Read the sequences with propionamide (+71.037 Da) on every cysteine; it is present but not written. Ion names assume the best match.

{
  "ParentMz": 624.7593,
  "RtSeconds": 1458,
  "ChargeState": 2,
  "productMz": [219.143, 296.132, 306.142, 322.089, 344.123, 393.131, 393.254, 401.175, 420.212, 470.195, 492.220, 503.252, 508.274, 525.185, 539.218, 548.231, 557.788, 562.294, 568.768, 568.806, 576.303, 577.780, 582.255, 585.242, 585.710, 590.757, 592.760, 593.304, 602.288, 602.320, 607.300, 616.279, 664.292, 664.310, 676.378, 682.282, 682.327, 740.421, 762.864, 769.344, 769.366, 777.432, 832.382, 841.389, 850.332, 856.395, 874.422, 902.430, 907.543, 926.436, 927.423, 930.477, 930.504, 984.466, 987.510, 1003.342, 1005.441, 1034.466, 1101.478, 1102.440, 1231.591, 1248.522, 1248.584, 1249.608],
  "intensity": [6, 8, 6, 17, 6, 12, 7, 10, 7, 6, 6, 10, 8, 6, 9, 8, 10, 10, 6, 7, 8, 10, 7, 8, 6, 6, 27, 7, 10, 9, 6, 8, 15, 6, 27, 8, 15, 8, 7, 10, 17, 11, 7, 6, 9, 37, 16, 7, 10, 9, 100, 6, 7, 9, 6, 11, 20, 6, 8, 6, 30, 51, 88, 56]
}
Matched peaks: 393.25 y3 +FVK | 508.27 y4 +D | 682.33 y5 +C | 769.34 y6 +S | 856.40 y7 +S | 927.42 y8 +A | 1101.48 y9 +C | 322.09 b2 +M(ox)C | 393.13 b3 +A | 1003.34 b8 | 664.31 y5-18 | 592.76 p-64^2
Likeliest peptide: M(ox)CASSCDFVK (secure, 99%)
Formula: C50H81N13O18S3
Monoisotopic mass: 1247.4985 Da
Mass error: +4.5 ppm
Backbone bonds with an ion: 8 of 9
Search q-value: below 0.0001
Order not fixed by the main ion series: V9-K10

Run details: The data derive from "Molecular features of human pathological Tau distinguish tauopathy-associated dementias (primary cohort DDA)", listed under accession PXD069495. Organism(s): Homo sapiens. Recorded for this sample: material: cerebral cortex; clinical group: chronic traumatic encephalopathy; extract: sarkosyl-insoluble fraction. Cleaved with trypsin. Recorded on timsTOF Pro.